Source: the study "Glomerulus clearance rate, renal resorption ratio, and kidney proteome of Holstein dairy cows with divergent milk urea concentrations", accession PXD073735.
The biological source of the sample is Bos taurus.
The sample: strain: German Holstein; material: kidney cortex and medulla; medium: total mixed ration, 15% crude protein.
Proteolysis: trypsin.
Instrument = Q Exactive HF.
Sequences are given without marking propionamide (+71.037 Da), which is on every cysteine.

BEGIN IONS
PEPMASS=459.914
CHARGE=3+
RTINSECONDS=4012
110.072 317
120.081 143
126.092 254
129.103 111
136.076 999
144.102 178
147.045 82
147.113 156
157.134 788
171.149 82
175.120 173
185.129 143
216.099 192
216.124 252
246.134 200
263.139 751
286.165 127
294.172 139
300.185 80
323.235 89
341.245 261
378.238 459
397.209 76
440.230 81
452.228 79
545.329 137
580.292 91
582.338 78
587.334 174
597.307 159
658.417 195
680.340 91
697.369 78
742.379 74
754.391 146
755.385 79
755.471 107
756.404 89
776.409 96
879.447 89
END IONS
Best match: ALTNVHQLTHPF
P(correct): 75%
Competing matches: something unlisted, 25%
Identified fragments: H immonium at 110.072, F immonium at 120.081, a2 at 157.134, b2 at 185.129, y2 at 263.139, y7^2 at 440.230, internal TNVH at 452.228, y10^2 at 597.307, y6 at 742.379, y7 at 879.447